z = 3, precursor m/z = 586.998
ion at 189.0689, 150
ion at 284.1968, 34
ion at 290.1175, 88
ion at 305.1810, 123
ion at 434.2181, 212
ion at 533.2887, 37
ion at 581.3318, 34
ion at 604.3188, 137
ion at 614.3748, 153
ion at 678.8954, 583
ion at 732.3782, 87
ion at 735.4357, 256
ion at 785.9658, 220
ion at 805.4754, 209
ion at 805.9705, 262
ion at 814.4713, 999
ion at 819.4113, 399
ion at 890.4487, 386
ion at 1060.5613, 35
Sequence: MGTIESLRPVKIEGTK (very likely)
Modified residues: none
Elemental formula: C76H135N21O24S
Calculated mass: 1757.9710 Da
Share of listed intensity explained: 69%
Bond coverage: 6 of 15
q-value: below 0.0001
Taxon: Pseudomonas putida
Residues the ladder does not order: S6-E13, G14-K16
Fragment ions: y3 +GTK (305.1810), y11++ (614.3748), y12++ +E (678.8954), y13++ +I (735.4357), y14++ +T (785.9658), y15++ +G (814.4713), b2 +MG (189.0689), b3 +T (290.1175), y15-H2O++ (805.4754), y15-H2O++ M+1 (805.9705)

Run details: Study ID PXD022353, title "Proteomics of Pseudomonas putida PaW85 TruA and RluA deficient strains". Taxon: Pseudomonas putida KT2440. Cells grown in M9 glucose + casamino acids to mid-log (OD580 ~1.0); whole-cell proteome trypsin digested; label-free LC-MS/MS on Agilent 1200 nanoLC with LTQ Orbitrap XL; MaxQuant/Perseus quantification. Sample details: strain: PaW85 (KT2440 isogenic); material: whole cells; genotype: wild type; medium: M9 glucose + casamino acids; time: mid-log phase. Protease used: trypsin. Instrument = LTQ Orbitrap XL.